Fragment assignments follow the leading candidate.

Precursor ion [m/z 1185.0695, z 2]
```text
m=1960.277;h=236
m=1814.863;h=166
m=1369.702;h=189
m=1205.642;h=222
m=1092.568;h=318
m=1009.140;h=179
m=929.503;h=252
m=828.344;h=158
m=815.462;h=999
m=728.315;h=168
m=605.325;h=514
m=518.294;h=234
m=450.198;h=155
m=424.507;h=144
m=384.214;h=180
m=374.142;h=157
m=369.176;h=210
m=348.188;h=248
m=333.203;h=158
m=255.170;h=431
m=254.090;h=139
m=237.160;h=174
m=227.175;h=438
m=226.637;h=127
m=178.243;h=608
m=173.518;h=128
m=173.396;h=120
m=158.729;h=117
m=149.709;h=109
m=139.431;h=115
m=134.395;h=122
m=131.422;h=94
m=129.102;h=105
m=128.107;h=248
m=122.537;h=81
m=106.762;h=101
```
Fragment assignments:
348.188	y3 +NSK
518.294	y5 +GL
605.325	y6 +S
815.462	y8 +PL
929.503	y9 +N
1092.568	y10 +Y
1205.642	y11 +I
255.170	b2 +(ac)-IV
384.214	b3 +E
728.315	b7
129.102	y1-H2O
237.160	b2-H2O
128.107	a1
227.175	a2
Top hit: (ac)-IVEGDDGC(cam)LYIYNPLSGLNSK
Conf.: 85%
Could also be: something unlisted (prob. 15%)
Mods: acetylation on the N-terminus and carbamidomethylation on C8 | Precursor error: -0.5 ppm | Matched intensity: 56% | Bond coverage: 10 of 20

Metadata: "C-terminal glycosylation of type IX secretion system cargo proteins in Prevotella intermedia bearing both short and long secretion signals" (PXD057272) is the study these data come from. Organism: Prevotella intermedia ATCC 25611 = DSM 20706. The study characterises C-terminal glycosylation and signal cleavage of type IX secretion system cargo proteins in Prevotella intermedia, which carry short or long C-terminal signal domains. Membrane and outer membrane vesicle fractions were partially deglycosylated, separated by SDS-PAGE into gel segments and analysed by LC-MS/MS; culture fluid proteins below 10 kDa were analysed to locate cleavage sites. Conditions of this sample: strain: ATCC 25611; medium: brain-heart infusion and tryptic soy broth with hemin, vitamin K and cysteine; time: 24 h growth. The digestion used trypsin. Mass spectrometer: Orbitrap Fusion Lumos.